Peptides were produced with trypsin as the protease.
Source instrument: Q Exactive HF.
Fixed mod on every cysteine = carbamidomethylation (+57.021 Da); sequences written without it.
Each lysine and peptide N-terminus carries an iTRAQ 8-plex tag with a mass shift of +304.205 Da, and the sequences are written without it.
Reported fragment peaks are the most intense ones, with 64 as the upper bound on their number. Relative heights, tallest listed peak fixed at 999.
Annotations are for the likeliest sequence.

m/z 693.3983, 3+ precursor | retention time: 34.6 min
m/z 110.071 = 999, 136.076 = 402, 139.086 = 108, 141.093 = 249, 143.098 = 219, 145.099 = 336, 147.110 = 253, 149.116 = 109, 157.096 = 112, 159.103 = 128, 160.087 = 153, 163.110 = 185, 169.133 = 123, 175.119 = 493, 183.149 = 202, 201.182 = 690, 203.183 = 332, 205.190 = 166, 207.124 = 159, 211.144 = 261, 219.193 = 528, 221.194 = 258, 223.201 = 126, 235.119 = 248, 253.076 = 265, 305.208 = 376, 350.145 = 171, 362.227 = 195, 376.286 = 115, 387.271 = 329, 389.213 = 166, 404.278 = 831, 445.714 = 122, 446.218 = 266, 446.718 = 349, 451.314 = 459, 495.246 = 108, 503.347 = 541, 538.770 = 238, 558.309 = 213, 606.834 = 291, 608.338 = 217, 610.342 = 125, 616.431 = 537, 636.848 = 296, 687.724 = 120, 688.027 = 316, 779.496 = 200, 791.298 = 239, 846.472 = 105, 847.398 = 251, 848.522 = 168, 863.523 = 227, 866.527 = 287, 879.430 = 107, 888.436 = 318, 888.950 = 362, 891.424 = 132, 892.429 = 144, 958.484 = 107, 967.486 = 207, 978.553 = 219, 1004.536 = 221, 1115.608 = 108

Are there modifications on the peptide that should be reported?
No, there is none to report.

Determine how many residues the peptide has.
The peptide is 13 residues long.

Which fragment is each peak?
mz,ion
451.31,y1+
863.52,y5+
978.55,y6+
1115.61,y7+
558.31,y7++
606.83,y8++
404.28,b1+
503.35,b2+
616.43,b3+
779.50,b4+
866.53,b5+
608.34,b8++
636.85,b9++
848.52,b5-H2O+
376.29,a1+
687.72,p-NH3+++
350.15,PHD internal
110.07,imm H
136.08,imm Y

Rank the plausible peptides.
VVLYSPHDGLNQK - secure

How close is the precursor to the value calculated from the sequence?
theoretical_mz=693.4000; error=-2.4 ppm.

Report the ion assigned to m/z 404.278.
The annotation at m/z 404.278 is b1+, which stands for the first residue (V), charge 1+.